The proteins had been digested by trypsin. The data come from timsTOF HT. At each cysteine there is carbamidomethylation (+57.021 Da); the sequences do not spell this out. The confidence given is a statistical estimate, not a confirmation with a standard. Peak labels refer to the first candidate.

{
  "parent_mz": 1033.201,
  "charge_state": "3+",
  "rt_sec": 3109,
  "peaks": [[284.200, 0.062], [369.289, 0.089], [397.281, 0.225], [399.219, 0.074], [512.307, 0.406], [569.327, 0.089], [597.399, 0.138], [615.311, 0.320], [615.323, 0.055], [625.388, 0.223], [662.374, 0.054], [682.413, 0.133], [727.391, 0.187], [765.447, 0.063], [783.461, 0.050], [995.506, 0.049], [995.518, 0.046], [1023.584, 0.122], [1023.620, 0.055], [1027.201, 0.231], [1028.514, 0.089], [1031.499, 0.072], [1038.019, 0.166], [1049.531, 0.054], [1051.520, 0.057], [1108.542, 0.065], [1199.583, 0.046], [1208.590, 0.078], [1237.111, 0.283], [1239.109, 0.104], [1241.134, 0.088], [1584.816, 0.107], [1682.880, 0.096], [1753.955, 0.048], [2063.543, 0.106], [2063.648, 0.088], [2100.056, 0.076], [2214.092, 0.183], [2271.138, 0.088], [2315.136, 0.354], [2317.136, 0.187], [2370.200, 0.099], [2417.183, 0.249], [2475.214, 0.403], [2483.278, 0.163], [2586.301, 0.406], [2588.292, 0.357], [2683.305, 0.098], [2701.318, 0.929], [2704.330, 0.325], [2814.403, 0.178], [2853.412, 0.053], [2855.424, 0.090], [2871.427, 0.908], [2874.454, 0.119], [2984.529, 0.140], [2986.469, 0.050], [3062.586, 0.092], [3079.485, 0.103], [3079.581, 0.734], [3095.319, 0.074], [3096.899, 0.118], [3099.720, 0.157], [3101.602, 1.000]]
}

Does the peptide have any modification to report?
No, there is none to report.

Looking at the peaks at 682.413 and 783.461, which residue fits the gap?
Measured gap 101.048 versus residue mass 101.048: a match to threonine (T).

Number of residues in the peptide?
Its length is 30 residues.

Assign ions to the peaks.
y6 at 615.31 | y10 at 1023.58 | y13++ +GKD at 662.37 | y16 +VME at 1682.88 | y20 at 2100.06 | y21 +N at 2214.09 | y22 +T at 2315.14 | y23++ +T at 1208.59 | y24++ +G at 1237.11 | y25 +L at 2586.30 | y26 +D at 2701.32 | y27 +I at 2814.40 | y28 +G at 2871.43 | y29 +I at 2984.53 | y29+++ at 995.51 | b3 +IIG at 284.20 | b4 +I at 397.28 | b5 +D at 512.31 | b6 +L at 625.39 | b7 +G at 682.41 | b8 +T at 783.46 | b20++ at 1038.02 | b22 +PV at 2271.14 | b23 +V at 2370.20 | b24 +I at 2483.28 | y23-H2O++ at 1199.58 | y26-H2O at 2683.31 | y28-H2O at 2853.41 | b8-H2O at 765.45 | a4 at 369.29 | a6 at 597.40 | precursor-H2O+++ at 1027.20

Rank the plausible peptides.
{"IIGIDLGTTNSCVAVMEGKDPVVIPNAEGK": "99%"}